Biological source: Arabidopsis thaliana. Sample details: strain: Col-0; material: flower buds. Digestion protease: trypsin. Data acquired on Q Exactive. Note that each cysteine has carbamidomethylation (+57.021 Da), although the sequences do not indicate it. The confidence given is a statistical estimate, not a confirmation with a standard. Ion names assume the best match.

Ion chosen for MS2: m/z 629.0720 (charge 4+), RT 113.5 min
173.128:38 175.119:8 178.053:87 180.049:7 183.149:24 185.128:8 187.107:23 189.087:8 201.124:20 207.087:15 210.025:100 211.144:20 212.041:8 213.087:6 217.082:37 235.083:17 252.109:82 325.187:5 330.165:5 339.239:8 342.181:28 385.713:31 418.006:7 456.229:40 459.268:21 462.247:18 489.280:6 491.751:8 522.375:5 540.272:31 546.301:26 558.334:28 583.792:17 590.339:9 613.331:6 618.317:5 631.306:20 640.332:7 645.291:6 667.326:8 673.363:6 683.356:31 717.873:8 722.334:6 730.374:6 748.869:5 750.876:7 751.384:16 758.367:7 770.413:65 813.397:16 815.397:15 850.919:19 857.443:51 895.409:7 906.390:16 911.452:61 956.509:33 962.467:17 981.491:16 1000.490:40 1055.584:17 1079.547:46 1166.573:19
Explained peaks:
- y1 +R, 175.119
- y4 +SNL, 489.280
- y5 +G, 546.301
- y6 +H, 683.356
- y6^2, 342.181
- y8 +PM, 911.452
- y8^2, 456.229
- y9^2 +A, 491.751
- y10 +P, 1079.547
- y10^2, 540.272
- y11 +S, 1166.573
- y11^2, 583.792
- y12^2 +L, 640.332
- y18^2, 962.467
- b2 +HN, 252.109
- b4 +PL, 462.247
- b5 +K, 590.339
- b13^2, 717.873
- b2-17, 235.083
- internal NPL, 325.187
- internal TDL, 330.165
- internal PLK, 339.239
- internal PLSMTD, 645.291
Putative peptide: HNPLKPLSMTDLSPAPMHGSNLR
Match confidence: very strong
Modified residues: none
Precursor mass error: -3.6 ppm
Precursor neutral mass: 2512.259 Da
Stretches of unproven order: H1-N2, P3-L4, P6-D11, P16-M17, S20-L22